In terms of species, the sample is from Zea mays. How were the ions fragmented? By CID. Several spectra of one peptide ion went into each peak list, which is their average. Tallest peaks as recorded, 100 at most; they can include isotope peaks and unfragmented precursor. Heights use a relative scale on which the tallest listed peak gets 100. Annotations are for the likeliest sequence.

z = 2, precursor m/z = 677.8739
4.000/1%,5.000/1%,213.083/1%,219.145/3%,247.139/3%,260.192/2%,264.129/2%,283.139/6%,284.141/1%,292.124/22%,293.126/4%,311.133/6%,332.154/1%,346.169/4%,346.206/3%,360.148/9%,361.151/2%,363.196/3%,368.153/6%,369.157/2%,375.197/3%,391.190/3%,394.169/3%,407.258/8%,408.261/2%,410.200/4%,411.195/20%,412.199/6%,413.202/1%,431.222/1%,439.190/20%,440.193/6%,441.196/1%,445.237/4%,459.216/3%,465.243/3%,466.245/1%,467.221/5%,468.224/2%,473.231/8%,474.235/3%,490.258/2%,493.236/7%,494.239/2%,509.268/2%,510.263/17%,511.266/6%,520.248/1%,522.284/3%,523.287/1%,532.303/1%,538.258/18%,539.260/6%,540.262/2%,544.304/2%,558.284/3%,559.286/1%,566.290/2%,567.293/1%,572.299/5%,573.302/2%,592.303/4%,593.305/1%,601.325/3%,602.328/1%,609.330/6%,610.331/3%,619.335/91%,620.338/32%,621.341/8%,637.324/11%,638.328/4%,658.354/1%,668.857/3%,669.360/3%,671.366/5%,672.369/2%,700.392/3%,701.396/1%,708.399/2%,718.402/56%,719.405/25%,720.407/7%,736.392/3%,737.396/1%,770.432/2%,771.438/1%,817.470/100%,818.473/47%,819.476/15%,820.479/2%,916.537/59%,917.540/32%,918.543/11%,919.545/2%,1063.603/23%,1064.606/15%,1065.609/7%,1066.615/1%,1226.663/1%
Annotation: 260.192 (y2), 407.258 (y3), 522.284 (y4), 619.335 (y5), 718.402 (y6), 817.470 (y7), 916.537 (y8), 1063.603 (y9), 532.303 (y9²⁺), 1226.663 (y10), 292.124 (b3), 439.190 (b4), 538.258 (b5), 637.324 (b6), 736.392 (b7), 601.325 (y5-H2O), 700.392 (y6-H2O), 520.248 (b5-H2O), 264.129 (a3), 411.195 (a4), 510.263 (a5), 609.330 (a6), 708.399 (a7), 668.857 (p-H2O²⁺), 213.083 (int. PD), 219.145 (int. FV-CO), 247.139 (int. FV), 283.139 (int. YF-CO), 311.133 (int. YF), 346.206 (int. FVV), 360.148 (int. PDF), 368.153 (int. GYF), 410.200 (int. YFV), 459.216 (int. VPDF), 467.221 (int. GYFV), 473.231 (int. PDFL), 509.268 (int. YFVV), 284.141 (int. YF-CO iso1), 293.126 (b3 iso1), 361.151 (int. PDF iso1), 369.157 (int. GYF iso1), 408.261 (y3 iso1), 412.199 (a4 iso1), 413.202 (a4 iso2), 440.193 (b4 iso1), 441.196 (b4 iso2), 468.224 (int. GYFV iso1), 474.235 (int. PDFL iso1), 511.266 (a5 iso1), 523.287 (y4 iso1), 539.260 (b5 iso1), 540.262 (b5 iso2), 602.328 (y5-H2O iso1), 610.331 (a6 iso1), 620.338 (y5 iso1), 621.341 (y5 iso2), 638.328 (b6 iso1), 669.360 (p-H2O²⁺ iso1), 701.396 (y6-H2O iso1), 719.405 (y6 iso1), 720.407 (y6 iso2), 737.396 (b7 iso1), 818.473 (y7 iso1), 819.476 (y7 iso2), 820.479 (y7 iso3), 917.540 (y8 iso1), 918.543 (y8 iso2), 919.545 (y8 iso3), 1064.606 (y9 iso1), 1065.609 (y9 iso2), 1066.615 (y9 iso3)
Candidate sequences:
1. AGYFVVVPDFLK | almost certain
PTMs: none; Backbone bonds with an ion: 9 of 11; Source protein: Endo-1,3;1,4-beta-D-glucanase (Q9ZT66); Location: 95-106; Residues whose order the peaks leave open: A1-G2, L11-K12